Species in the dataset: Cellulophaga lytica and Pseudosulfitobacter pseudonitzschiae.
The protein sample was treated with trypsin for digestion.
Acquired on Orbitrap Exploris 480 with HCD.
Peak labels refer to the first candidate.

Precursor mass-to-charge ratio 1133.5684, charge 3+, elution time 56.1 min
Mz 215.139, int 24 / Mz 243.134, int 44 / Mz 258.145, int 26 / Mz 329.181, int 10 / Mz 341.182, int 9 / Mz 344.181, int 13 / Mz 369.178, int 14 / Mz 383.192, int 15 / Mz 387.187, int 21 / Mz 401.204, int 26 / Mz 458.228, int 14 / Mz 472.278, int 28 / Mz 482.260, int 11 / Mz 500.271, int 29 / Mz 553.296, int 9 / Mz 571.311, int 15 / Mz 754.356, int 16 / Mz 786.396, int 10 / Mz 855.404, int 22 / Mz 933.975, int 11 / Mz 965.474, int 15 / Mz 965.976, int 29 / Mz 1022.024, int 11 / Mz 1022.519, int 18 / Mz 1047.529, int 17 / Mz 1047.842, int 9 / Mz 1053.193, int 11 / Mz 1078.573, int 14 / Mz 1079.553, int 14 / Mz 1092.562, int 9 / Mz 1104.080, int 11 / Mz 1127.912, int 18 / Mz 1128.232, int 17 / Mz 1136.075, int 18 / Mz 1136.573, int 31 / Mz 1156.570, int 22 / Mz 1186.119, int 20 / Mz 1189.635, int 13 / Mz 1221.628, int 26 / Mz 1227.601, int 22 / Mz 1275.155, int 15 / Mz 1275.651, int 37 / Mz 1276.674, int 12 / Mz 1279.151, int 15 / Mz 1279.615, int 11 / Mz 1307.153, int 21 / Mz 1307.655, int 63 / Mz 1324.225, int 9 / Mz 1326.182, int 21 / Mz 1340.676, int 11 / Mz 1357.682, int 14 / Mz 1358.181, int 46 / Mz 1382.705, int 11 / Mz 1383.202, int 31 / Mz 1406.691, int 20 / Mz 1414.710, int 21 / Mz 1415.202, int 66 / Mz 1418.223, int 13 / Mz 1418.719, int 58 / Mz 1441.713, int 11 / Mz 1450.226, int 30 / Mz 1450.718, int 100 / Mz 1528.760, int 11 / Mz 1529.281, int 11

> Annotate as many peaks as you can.
754.36 y6; 855.40 y7 +T; 1156.57 y10 +STI; 1227.60 y11 +A; 1340.68 y12 +L; 965.47 y18(2+); 1022.02 y19(2+) +I; 1078.57 y20(2+) +I; 1136.08 y21(2+) +D; 1307.15 y25(2+); 1357.68 y26(2+) +T; 1414.71 y27(2+) +N; 1450.23 y28(2+) +A; 243.13 b2 +IE; 344.18 b3 +T; 401.20 b4 +G; 500.27 b5 +V; 571.31 b6 +A; 786.40 b8 +NT; 1104.08 y21-CH4SO(2+); 1275.16 y25-CH4SO(2+); 1382.71 y27-CH4SO(2+); 1418.22 y28-CH4SO(2+); 1441.71 y28-NH3(2+); 383.19 b4-H2O; 482.26 b5-H2O; 553.30 b6-H2O; 215.14 a2; 472.28 a5; 258.15 internal TGV; 329.18 internal AEK; 387.19 internal ETGV; 965.98 y18(2+) M+1; 1022.52 y19(2+) M+1; 1136.57 y21(2+) M+1; 1275.65 y25-CH4SO(2+) M+1; 1307.66 y25(2+) M+1; 1383.20 y27-CH4SO(2+) M+1; 1415.20 y27(2+) M+1; 1450.72 y28(2+) M+1

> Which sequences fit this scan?
* IETGVANTGDAVDIIGM(+15.99)GAEKLASTITGVEM(+15.99)FR (very strong)

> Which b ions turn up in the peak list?
b2, b3, b4, b5, b6 and b8.

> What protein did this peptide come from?
Elongation factor Tu (tuf, F0RA37, Cellulophaga lytica), residues 232 to 264.

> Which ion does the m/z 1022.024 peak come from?
m/z 1022.024 is due to y19(2+), that is, the last 19 residues (IGMGAEKLASTITGVEMFR), charge 2+.

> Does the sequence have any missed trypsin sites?
Missed sites: 1, after K21.